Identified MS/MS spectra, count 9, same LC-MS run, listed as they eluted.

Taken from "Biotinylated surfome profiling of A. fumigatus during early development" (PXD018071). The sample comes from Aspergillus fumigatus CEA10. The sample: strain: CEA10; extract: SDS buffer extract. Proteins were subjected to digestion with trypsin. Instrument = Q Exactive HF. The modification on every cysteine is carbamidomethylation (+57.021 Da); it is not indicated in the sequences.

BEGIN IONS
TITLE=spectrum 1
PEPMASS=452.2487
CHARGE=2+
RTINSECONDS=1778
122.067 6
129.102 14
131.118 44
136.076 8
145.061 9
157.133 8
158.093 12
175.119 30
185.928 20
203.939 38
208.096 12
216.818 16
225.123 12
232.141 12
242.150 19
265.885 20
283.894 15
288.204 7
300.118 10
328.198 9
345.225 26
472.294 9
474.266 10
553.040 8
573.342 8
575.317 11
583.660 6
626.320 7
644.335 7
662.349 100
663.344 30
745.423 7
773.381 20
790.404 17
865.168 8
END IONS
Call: LQSTELGR 99%
Backbone bonds with an ion: 7 of 7
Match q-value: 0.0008
Measured neutral mass: 902.483 Da
Fragment annotation: y6 662.349, y1 175.119, y3 345.225, y7-NH3 773.381, b2 242.150, y7 790.404, y1-NH3 158.093, y2 232.141, b2-NH3 225.123, y5 575.317, y4 474.266, y3-NH3 328.198, y6-H2O 644.335

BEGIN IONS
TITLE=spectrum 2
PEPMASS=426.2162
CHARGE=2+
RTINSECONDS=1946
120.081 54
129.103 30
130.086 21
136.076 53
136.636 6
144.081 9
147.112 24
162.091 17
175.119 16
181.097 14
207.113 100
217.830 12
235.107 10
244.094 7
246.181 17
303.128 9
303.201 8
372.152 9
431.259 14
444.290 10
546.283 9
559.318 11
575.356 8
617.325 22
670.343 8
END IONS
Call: SFADQGVK 99%
Backbone bonds with an ion: 6 of 7
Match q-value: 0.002
Measured neutral mass: 850.418 Da
Fragment annotation: a2 207.113, F immonium 120.081, y1-H2O 129.103, y1 147.112, y6 617.325, y1-NH3 130.086, y2 246.181, y4 431.259, b2 235.107, ADQG internal 372.152, y5 546.283, y3 303.201, DQ internal 244.094

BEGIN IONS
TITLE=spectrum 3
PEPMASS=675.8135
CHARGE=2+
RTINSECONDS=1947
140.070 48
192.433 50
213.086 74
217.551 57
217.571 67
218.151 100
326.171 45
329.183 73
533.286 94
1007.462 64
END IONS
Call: ETICDQASVEAK 90%
Backbone bonds with an ion: 3 of 11
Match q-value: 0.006
Measured neutral mass: 1349.612 Da
Fragment annotation: y2 218.151, y5 533.286, b2-H2O 213.086, y3-H2O 329.183, y9 1007.462, b3-H2O 326.171

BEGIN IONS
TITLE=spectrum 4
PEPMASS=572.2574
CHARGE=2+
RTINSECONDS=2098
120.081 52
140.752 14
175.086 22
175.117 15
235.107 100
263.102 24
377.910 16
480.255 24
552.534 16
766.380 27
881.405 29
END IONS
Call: DFDSAQAAYR 90%
Backbone bonds with an ion: 4 of 9
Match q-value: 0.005
Measured neutral mass: 1142.500 Da
Fragment annotation: a2 235.107, F immonium 120.081, y8 881.405, y7 766.380, y4 480.255, b2 263.102, y1 175.117

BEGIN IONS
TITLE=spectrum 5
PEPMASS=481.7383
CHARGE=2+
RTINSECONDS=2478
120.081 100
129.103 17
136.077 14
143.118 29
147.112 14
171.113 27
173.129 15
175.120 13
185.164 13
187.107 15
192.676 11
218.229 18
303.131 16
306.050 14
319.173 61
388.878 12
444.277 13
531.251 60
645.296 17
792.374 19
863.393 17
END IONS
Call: VAFNPDGSR 99%
Backbone bonds with an ion: 6 of 8
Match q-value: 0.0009
Measured neutral mass: 961.462 Da
Fragment annotation: F immonium 120.081, y3 319.173, y5 531.251, a2 143.118, b2 171.113, y7 792.374, y8 863.393, y6 645.296, y1 175.120

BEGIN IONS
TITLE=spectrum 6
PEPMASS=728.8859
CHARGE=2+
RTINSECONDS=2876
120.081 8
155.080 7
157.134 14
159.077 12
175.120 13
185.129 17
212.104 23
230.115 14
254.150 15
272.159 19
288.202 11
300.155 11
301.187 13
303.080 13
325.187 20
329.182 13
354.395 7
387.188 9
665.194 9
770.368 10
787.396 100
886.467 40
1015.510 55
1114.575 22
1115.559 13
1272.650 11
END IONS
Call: IASAVEVGPSEELR 99%
Backbone bonds with an ion: 8 of 13
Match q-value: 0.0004
Measured neutral mass: 1455.757 Da
Fragment annotation: y7 787.396, y9 1015.510, y8 886.467, ASA-H2O internal 212.104, y10 1114.575, b4-H2O 325.187, b3 272.159, b2 185.129, b3-H2O 254.150, a2 157.134, ASA internal 230.115, y1 175.120, ASAV internal 329.182, AS internal 159.077, y2 288.202, y12 1272.650, AVE internal 300.155, y7-NH3 770.368, SAVE internal 387.188

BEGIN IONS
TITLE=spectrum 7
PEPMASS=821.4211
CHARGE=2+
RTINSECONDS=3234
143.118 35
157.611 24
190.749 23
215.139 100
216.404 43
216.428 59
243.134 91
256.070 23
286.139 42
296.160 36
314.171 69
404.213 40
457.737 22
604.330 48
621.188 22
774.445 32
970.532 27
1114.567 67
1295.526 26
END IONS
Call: ELAVDPDQGLTVGEAK 90%
Backbone bonds with an ion: 6 of 15
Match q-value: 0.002
Measured neutral mass: 1640.828 Da
Fragment annotation: a2 215.139, b2 243.134, b3 314.171, y11 1114.567, y6 604.330, AVD internal 286.139, y4 404.213, b3-H2O 296.160, y8 774.445

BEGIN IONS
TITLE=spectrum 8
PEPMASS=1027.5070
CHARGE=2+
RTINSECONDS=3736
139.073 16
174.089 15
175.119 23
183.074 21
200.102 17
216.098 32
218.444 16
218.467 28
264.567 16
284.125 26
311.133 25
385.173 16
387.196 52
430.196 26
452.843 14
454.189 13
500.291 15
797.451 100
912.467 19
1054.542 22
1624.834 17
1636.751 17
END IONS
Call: [+42.0106]-ASQTPADTSVAADPVTLPDR 90%
Backbone bonds with an ion: 7 of 19
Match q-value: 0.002
Measured neutral mass: 2052.999 Da
Fragment annotation: y7 797.451, y3 387.196, SQ internal 216.098, PAD internal 284.125, b4 430.196, b3-H2O 311.133, y1 175.119, y10 1054.542, b2-H2O 183.074, y8 912.467, y16 1624.834, TPAD internal 385.173, y4 500.291

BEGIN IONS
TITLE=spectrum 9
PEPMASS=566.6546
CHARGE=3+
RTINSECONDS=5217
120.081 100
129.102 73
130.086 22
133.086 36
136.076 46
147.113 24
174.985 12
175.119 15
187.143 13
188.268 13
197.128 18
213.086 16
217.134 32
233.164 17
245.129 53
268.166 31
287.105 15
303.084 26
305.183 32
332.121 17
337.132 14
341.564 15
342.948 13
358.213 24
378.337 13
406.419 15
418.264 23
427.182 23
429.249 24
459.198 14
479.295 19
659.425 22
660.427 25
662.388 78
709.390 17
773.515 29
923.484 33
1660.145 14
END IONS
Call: KTPVAPDVDIPFIASK 90%
Backbone bonds with an ion: 6 of 15
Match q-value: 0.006
Measured neutral mass: 1696.942 Da
Fragment annotation: F immonium 120.081, y6 662.388, y1-H2O 129.102, b9 923.484, y3 305.183, PVA internal 268.166, y1 147.113, PFIA internal 429.249, IPF internal 358.213, y4 418.264, PDVD internal 427.182, y1-NH3 130.086, b5-H2O 479.295, b7 709.390